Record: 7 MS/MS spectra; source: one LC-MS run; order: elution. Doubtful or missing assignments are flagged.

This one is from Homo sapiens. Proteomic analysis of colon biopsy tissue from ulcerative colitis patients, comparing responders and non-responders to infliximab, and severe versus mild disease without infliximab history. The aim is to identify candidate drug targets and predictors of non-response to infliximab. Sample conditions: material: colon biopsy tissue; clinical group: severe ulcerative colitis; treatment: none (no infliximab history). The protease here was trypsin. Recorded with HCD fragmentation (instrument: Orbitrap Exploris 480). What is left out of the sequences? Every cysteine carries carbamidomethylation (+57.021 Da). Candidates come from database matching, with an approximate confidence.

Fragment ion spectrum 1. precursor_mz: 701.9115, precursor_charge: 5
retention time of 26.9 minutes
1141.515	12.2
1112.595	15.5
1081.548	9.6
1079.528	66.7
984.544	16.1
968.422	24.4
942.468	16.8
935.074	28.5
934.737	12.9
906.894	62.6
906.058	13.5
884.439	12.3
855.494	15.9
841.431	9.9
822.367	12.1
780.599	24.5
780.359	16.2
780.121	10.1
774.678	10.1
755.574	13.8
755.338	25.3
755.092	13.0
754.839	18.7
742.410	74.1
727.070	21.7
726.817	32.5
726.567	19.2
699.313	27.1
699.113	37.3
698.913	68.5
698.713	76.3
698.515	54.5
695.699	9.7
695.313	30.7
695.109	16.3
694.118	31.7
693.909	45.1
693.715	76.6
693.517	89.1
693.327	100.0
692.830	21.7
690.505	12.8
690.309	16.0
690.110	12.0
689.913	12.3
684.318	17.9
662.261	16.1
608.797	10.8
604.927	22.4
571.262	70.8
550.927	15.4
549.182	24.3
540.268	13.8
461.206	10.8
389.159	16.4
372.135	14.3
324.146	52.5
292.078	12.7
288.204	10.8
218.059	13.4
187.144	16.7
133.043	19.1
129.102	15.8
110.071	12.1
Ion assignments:
- y8, 884.439
- y10, 1141.515
- y10^2, 571.262
- y15^2, 906.894
- y15^3, 604.927
- y19^3, 755.338
- y25^3, 934.737
- y26^3, 968.422
- b2, 218.059
- b3, 389.159
- b13^2, 690.309
- b14^2, 754.839
- y1-18, 129.102
- b3-17, 372.135
- a1, 133.043
- precursor-17^5, 698.515
- immonium H, 110.071
- precursor-17^5+i, 698.713
- precursor-17^5+2i, 698.913
- precursor-17^5+3i, 699.113
- y25^3+i, 935.074
Top hit: CGK(+43.01)TLTSGGHAEHEGKPYCNHPCYAAMFGPK
Reliability: about even, 40%
Lower-ranked matches: none in contention
Measured neutral mass: 3504.521 Da

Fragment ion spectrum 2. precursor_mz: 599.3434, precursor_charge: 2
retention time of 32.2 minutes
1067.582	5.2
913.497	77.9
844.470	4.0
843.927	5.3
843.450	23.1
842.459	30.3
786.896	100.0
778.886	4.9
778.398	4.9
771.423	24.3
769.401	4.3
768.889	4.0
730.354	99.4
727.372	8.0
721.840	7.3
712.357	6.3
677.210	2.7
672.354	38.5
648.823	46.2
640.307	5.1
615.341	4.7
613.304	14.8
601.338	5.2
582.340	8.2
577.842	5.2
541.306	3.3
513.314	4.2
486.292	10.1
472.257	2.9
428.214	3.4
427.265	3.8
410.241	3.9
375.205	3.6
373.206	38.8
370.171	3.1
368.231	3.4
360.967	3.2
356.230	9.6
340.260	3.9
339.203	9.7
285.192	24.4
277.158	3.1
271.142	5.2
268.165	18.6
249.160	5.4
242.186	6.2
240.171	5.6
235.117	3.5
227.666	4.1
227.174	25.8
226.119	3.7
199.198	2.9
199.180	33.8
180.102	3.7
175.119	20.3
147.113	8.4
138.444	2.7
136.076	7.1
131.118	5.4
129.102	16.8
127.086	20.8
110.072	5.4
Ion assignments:
- y1, 147.113
- y3, 373.206
- y4, 486.292
- y5, 615.341
- y6, 672.354
- y7, 771.423
- y8, 842.459
- y9, 913.497
- b2, 285.192
- b3, 356.230
- b4, 427.265
- y1-18, 129.102
- y10-17, 1067.582
- b2-17, 268.165
- b3-17, 339.203
- b4-17, 410.241
Top hit: LK(+43.01)AAVGELPEK
Reliability: highly likely, 90%
Lower-ranked matches: none in contention
Measured neutral mass: 1196.672 Da
Residues the ladder does not order: L1-K2, P9-E10

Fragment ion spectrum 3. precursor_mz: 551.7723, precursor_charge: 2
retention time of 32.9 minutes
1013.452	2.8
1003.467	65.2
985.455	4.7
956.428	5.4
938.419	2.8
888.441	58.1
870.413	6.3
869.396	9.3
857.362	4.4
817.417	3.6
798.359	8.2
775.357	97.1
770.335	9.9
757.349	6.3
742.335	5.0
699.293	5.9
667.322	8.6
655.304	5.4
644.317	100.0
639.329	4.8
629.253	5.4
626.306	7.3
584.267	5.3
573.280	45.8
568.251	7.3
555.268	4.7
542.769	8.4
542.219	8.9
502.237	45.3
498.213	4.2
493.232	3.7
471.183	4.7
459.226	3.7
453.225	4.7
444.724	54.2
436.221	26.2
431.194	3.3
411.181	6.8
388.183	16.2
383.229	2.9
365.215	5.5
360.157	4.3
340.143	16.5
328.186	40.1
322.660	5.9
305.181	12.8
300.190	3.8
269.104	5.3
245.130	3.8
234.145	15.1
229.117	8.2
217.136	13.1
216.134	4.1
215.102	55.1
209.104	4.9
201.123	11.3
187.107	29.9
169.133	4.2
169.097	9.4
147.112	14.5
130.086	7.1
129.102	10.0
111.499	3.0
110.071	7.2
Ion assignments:
- y1, 147.112
- y2, 234.145
- y3, 305.181
- y4, 436.221
- y5, 573.280
- y6, 644.317
- y6^2, 322.660
- y7, 775.357
- y7^2, 388.183
- y8, 888.441
- y8^2, 444.724
- y9, 1003.467
- y9^2, 502.237
- b2, 215.102
- b3, 328.186
- b4, 459.226
- b6, 667.322
- b7, 798.359
- b8, 869.396
- b9, 956.428
- y1-18, 129.102
- y1-17, 130.086
- y2-18, 216.134
- y5-18, 555.268
- y6-18, 626.306
- y7-18, 757.349
- y9-18, 985.455
- y9-18^2, 493.232
- b9-18, 938.419
- a2, 187.107
- a3, 300.190
- a6, 639.329
- precursor-18^2, 542.769
- DL-28 internal, 201.123
- AH internal, 209.104
- LM-28 internal, 217.136
- DL internal, 229.117
- LM internal, 245.130
- HM internal, 269.104
- MAH internal, 340.143
- DLM internal, 360.157
- AHMA internal, 411.181
- DLMA internal, 431.194
- LMAH internal, 453.225
- MAHM internal, 471.183
- immonium H, 110.071
Top hit: VDLMAHMASK
Reliability: almost certain, 99%
Lower-ranked matches: none in contention
Taxon: Homo sapiens
Measured neutral mass: 1101.530 Da
Termini: one end was not made by the enzyme
Residues the ladder does not order: none

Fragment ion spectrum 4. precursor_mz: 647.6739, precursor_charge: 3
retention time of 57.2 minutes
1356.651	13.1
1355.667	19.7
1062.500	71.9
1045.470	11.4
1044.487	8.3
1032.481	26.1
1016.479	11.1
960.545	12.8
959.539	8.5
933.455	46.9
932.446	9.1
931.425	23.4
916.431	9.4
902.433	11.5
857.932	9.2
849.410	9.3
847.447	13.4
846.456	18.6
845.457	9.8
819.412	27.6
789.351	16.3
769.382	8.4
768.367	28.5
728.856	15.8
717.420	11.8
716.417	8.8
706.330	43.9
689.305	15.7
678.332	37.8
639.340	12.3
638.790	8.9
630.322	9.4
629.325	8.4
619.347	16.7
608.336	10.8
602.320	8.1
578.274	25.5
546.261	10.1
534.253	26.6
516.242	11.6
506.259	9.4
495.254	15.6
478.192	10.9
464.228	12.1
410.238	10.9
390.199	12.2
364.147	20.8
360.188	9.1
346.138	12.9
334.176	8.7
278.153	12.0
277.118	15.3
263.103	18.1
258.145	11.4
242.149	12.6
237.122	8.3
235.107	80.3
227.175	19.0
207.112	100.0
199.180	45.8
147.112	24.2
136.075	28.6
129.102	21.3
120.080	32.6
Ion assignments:
- y1, 147.112
- y4, 546.261
- y6, 789.351
- y7, 902.433
- y8, 1016.479
- y11, 1355.667
- y11^2, 678.332
- y12^2, 728.856
- b2, 227.175
- y1-18, 129.102
- y14-17^2, 849.410
- a2, 199.180
- SK(+43.01)T internal, 360.188
- immonium F, 120.080
Top hit: LLSK(+43.01)TPELNLDQFHDK
Reliability: highly likely, 90%
Lower-ranked matches: none in contention
Taxon: Homo sapiens
Measured neutral mass: 1940.000 Da
Residues the ladder does not order: S3-K4, P6-L8, D11-Q12, F13-D15

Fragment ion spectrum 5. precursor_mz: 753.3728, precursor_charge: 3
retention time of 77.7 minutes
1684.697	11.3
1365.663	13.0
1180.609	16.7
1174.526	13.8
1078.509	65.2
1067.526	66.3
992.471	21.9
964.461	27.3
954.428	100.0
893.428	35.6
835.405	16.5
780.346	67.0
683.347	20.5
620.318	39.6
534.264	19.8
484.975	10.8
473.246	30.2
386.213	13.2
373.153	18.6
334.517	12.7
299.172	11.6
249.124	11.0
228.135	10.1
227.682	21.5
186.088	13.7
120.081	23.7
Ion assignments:
- y3, 386.213
- y4, 473.246
- y5, 620.318
- y6, 780.346
- y7, 893.428
- y8, 964.461
- y9, 1078.509
- b4^2, 249.124
- b9, 954.428
- b10, 1067.526
- b10^2, 534.264
- b11, 1180.609
- b13, 1365.663
- b13^2, 683.347
- NA internal, 186.088
- IN internal, 228.135
- INA internal, 299.172
- immonium F, 120.081
Top hit: HLYT(-18.01)LDGGDIINALCFSPNR
Reliability: less likely, 30%
Lower-ranked matches: HLYTLDGGD(-18.01)IINALCFSPNR (less likely, 25%); HLYTLD(-18.01)GGDIINALCFSPNR (less likely, 25%)
The doubt is over which residue is modified.
Taxon: Homo sapiens
Measured neutral mass: 2257.097 Da

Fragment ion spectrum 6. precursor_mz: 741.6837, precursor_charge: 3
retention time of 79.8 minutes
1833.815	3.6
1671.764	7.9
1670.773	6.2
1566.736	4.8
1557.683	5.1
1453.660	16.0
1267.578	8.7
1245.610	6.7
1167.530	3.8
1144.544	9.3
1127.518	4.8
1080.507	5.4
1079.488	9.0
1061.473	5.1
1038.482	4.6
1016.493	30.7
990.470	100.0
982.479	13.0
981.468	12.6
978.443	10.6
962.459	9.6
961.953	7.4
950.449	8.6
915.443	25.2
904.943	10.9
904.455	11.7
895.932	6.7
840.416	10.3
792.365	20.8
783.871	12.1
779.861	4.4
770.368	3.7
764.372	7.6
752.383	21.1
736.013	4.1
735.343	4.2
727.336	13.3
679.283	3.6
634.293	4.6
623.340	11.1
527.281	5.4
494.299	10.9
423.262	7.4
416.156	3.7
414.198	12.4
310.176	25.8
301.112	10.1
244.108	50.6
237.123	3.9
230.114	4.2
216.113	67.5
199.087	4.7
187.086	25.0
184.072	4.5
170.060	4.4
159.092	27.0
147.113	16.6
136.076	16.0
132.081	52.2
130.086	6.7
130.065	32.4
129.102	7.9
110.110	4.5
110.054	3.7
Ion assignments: none made
Top hit: not identified
Measured neutral mass: 2222.029 Da

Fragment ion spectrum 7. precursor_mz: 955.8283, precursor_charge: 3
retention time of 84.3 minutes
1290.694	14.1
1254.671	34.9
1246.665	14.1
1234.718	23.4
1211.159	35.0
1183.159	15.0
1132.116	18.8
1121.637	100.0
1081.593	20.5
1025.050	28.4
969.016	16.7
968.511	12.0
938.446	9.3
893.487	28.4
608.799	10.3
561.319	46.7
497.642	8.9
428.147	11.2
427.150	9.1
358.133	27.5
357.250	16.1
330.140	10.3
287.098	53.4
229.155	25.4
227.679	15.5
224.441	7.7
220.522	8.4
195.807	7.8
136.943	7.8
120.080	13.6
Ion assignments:
- y2, 229.155
- y3, 357.250
- y10, 1121.637
- y10^2, 561.319
- y11, 1234.718
- y17^2, 968.511
- y18^2, 1025.050
- y19^2, 1081.593
- y20^2, 1132.116
- y22^2, 1211.159
- y23^2, 1254.671
- b3, 287.098
- b4, 358.133
- b5-18, 427.150
- b5-17, 428.147
- a4, 330.140
- y17^2+i, 969.016
Top hit: DGNASGTTLLEALDCILPPTRPTDKPL
Reliability: highly likely, 90%
Lower-ranked matches: none in contention
Measured neutral mass: 2864.463 Da
Termini: one end was not made by the enzyme
Residues the ladder does not order: D1-N3, G6-T7, E11-I16, P18-D24, P26-L27